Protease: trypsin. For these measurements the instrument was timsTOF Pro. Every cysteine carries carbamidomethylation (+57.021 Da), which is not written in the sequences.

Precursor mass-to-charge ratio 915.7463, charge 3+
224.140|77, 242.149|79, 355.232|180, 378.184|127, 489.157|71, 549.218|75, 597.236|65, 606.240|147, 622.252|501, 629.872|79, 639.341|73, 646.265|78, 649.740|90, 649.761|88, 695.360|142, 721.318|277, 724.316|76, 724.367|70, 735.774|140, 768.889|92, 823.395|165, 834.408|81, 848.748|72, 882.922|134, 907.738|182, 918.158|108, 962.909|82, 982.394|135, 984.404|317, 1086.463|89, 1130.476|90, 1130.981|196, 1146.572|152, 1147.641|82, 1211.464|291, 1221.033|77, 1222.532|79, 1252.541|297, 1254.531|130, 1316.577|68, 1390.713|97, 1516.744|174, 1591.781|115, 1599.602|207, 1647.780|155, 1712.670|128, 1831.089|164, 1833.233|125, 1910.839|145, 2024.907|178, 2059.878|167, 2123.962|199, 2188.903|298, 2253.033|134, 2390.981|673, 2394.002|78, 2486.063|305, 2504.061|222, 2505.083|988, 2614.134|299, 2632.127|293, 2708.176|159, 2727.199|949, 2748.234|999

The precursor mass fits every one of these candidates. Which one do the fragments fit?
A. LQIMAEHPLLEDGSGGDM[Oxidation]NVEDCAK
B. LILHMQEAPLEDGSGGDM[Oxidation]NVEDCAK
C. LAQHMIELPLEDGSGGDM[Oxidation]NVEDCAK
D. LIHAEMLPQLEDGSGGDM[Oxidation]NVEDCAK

A
Matched b and y ions per candidate: 28 for A, 20 for B, 20 for C and 21 for D.

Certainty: 99%
Matched peaks:
224.140 → b2-H2O
242.149 → b2
355.232 → b3
378.184 → y3
549.218 → y9^2
597.236 → y11-H2O^2
606.240 → y11^2
622.252 → y5
649.761 → y12^2
721.318 → y6
724.367 → b13^2
735.774 → y14^2
982.394 → y8
1086.463 → y20-NH3^2
1130.476 → y21^2
1130.981 → y21^2 isotope
1211.464 → y11
1252.541 → y23^2
1316.577 → y24^2
1390.713 → b12
1516.744 → b14-H2O
1591.781 → b15
1599.602 → y15
1712.670 → y16
1910.839 → b18
2024.907 → b19
2059.878 → y19
2123.962 → b20
2188.903 → y20
2253.033 → b21
2390.981 → y22
2486.063 → y23-H2O
2504.061 → y23
2614.134 → y24-H2O
2632.127 → y24